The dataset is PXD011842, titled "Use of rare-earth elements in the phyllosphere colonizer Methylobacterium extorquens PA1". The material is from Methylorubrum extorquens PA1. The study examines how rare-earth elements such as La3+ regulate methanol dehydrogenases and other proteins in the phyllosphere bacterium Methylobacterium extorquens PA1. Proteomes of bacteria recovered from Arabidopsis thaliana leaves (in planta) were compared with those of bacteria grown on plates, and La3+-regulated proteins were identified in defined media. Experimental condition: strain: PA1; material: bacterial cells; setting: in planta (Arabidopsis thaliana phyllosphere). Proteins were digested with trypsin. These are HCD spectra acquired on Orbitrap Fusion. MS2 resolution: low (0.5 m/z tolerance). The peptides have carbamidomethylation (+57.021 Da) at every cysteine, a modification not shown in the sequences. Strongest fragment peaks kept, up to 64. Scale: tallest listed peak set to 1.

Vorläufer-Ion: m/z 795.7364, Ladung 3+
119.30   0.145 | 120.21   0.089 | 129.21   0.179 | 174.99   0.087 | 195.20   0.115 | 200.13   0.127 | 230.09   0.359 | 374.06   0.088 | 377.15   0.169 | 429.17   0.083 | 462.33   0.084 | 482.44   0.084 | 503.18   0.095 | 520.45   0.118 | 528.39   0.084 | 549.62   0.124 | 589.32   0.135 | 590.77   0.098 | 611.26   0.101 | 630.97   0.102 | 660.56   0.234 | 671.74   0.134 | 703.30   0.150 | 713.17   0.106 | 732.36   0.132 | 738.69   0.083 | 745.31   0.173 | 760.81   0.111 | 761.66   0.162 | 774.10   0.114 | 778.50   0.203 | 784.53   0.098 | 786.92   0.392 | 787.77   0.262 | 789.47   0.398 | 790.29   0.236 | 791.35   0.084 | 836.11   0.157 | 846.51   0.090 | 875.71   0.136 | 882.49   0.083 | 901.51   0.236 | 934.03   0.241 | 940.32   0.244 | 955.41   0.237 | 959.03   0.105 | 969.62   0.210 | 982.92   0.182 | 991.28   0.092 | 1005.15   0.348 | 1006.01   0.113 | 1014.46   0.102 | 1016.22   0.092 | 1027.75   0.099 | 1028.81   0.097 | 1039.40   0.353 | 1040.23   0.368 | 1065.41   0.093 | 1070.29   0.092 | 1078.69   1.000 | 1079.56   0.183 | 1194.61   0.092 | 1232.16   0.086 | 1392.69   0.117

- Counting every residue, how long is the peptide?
  23 amino acid residues.

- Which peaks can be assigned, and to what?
  174.99: y1, 230.09: b2, 374.06: y4, 377.15: b3, 589.32: y6, 760.81: y15++, 901.51: y10, 934.03: y18++, 969.62: y19++, 1005.15: y20++, 1078.69: y21++, 1392.69: y14

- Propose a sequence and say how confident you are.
  TQFAAFQAQAKEYGALAQSAAGR (confidence 99%)

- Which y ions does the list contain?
  y1, y4, y6, y10, y14, y15, y18, y19, y20 and y21.